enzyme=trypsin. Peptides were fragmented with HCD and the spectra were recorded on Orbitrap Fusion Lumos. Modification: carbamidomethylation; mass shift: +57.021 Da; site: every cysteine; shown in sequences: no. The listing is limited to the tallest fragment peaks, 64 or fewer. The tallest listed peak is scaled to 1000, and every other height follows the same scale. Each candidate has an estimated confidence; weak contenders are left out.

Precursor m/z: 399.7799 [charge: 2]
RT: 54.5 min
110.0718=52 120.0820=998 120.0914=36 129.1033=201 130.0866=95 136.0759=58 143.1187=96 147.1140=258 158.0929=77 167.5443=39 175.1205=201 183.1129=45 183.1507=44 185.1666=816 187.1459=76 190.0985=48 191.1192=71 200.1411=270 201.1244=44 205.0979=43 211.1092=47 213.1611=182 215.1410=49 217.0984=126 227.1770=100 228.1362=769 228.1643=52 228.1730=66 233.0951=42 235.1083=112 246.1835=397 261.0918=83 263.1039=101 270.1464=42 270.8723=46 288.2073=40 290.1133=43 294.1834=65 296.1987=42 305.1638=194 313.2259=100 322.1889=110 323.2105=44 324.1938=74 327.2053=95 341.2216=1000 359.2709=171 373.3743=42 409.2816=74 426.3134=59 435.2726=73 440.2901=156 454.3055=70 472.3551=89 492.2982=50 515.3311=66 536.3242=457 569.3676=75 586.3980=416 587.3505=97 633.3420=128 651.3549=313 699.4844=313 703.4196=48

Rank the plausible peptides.
VLNLIVK
P(correct): 99%

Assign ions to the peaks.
{"y1": 147.11, "y2": 246.18, "y3": 359.27, "y4": 472.36, "y5": 586.40, "y6": 699.48, "b2": 213.16, "b3": 327.21, "b4": 440.29, "y1-H2O": 129.10, "y1-NH3": 130.09, "y2-H2O": 228.17, "y4-NH3²⁺": 228.16, "y5-NH3": 569.37, "a2": 185.17, "internal LNL": 341.22, "internal LNLI": 454.31}

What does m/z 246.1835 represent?
The signal at m/z 246.1835 corresponds to y2, namely the last 2 residues (VK), charge 1+.

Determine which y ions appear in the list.
y1, y2, y3, y4, y5 and y6.